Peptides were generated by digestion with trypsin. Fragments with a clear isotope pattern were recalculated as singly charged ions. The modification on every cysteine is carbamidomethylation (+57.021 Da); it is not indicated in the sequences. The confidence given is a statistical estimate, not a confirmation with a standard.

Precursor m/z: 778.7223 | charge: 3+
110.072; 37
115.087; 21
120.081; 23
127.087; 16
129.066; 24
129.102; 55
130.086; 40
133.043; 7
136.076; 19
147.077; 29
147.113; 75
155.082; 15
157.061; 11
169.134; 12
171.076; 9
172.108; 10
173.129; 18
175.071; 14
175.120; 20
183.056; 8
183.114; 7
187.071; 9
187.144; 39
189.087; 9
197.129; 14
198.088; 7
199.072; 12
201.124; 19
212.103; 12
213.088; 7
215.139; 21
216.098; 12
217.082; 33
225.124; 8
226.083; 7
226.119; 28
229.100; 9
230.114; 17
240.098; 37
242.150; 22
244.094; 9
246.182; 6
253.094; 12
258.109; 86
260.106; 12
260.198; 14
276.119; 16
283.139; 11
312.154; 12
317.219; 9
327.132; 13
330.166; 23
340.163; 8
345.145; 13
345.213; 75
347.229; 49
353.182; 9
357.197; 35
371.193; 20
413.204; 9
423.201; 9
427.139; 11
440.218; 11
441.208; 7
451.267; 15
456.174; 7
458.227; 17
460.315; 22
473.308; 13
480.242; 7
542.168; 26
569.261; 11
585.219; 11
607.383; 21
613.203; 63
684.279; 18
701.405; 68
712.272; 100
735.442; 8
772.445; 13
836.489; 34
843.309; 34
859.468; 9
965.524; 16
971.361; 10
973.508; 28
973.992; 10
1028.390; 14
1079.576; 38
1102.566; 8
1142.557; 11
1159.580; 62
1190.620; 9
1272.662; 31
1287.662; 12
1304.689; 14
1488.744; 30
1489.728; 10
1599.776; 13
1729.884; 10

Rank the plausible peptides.
SSTISEIQSEIGENSAPMKPTK
How sure: confident

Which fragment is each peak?
y1-18 129.102
y1-17 130.086
a2 147.077
y1 147.113
b2-18 157.061
b2 175.071
b3-18 258.109
b3 276.119
int(ISE-18) 312.154
int(ISE) 330.166
y3 345.213
int(PMK) 357.197
b4-18 371.193
b5-18 458.227
y4 473.308
y6 701.405
y7 772.445
y8 859.468
y9 973.508
y10 1102.566
y11-17 1142.557
y11 1159.580
y12 1272.662
y14 1488.744
y15-17 1599.776
y16 1729.884

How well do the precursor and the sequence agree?
The m/z calculates to 778.7213, so the error is +1.3 ppm.

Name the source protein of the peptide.
Vacuolar fusion protein MON1 homolog (LOC126911391, A0A9R0DW61, Spodoptera frugiperda), residues 59 to 80 (shared; other genes: 1).

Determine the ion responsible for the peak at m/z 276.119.
The ion observed at m/z 276.119 is b3. It represents the first 3 residues (SST), charge 1+.